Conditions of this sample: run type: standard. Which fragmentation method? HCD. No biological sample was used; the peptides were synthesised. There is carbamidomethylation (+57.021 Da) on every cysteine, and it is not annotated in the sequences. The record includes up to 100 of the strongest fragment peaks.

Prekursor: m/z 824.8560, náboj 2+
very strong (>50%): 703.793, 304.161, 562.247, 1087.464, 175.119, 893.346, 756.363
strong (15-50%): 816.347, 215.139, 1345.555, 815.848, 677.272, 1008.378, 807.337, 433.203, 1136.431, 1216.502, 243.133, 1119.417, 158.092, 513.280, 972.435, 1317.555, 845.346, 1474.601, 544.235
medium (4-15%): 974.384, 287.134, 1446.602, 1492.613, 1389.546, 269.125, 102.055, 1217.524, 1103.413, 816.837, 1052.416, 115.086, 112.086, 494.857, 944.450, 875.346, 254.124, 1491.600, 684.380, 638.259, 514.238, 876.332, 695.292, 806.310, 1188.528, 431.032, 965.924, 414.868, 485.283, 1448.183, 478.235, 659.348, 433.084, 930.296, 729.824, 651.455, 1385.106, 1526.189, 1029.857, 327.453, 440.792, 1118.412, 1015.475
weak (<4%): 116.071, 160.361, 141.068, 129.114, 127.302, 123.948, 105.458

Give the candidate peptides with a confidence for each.
LEGGRQDSEDEEER
Confidence: high, 99%

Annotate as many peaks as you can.
  175.119 y1+
  304.161 y2+
  433.203 y3+
  562.247 y4+
  677.272 y5+
  806.310 y6+
  893.346 y7+
  1008.378 y8+
  1136.431 y9+
  703.793 y12++
  243.133 b2+
  513.280 b5+
  756.363 b7+
  972.435 b9+
  1087.464 b10+
  544.235 b10++
  1216.502 b11+
  1345.555 b12+
  1474.601 b13+
  158.092 y1-NH3+
  287.134 y2-NH3+
  1118.412 y9-H2O+
  1119.417 y9-NH3+
  638.259 y10-NH3++
  1389.546 y12-NH3+
  215.139 a2+
  485.283 a5+
  1317.555 a12+
  1446.602 a13+
  815.848 precursor-H2O++
  816.347 precursor-NH3++
  102.055 imm(E)
  112.086 imm(R-NH3)
  129.114 imm(R)

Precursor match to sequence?
Calculated m/z: 824.8559; error: +0.1 ppm.

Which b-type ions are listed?
b2, b5, b7, b9, b10, b11, b12 and b13.

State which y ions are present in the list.
y1, y2, y3, y4, y5, y6, y7, y8, y9 and y12.